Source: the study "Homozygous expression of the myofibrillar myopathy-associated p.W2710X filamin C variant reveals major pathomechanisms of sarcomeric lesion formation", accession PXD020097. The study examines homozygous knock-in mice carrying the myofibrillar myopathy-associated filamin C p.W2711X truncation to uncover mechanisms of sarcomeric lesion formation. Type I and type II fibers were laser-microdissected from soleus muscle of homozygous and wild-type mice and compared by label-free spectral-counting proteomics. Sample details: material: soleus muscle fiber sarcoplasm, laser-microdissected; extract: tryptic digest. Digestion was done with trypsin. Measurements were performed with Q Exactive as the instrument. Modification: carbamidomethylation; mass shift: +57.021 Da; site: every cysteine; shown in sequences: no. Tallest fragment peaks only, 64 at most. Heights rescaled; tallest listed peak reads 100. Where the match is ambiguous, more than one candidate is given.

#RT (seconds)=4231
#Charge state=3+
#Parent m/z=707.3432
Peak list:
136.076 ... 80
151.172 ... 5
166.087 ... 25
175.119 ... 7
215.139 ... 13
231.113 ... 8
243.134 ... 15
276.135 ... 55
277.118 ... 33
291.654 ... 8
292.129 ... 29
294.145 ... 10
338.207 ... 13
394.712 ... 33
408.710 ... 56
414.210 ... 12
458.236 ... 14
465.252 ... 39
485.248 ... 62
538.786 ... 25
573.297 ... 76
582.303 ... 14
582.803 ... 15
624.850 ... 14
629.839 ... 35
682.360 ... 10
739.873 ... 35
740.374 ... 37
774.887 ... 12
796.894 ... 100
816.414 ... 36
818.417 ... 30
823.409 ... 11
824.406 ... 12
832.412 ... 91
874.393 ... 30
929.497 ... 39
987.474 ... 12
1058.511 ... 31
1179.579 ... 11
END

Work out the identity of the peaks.
166.087  y1+ +F
294.145  y2+ +Q
414.210  b3+ +RQE
485.248  b4+ +A
582.303  b5+ +P
291.654  b5++
816.414  b7+ +PH
408.710  b7++
929.497  b8+ +I
465.252  b8++
538.786  b9++ +F
682.360  b12++ +SIS
739.873  b13++ +D
796.894  b14++ +N
832.412  b15++ +A
276.135  y2-H2O+
277.118  y2-NH3+
573.297  b10-H2O++
629.839  b11-H2O++
823.409  b15-H2O++
292.129  internal YQ
136.076  imm(Y)
740.374  b13++ iso1

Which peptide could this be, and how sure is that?
  RQEAPPHIFSISDNAYQF [secure, 99%]

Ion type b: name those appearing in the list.
b3, b4, b5, b7, b8, b9, b12, b13, b14 and b15.

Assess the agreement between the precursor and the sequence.
The deviation from the calculated m/z of 707.3447 is -2.1 ppm.

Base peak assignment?
Peak m/z 796.894 -> b14++: the first 14 residues (RQEAPPHIFSISDN), charge 2+.

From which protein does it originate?
Myosin-2 (Myh2, G3UW82), residues 148 to 165; it is shared, with other genes numbering 5.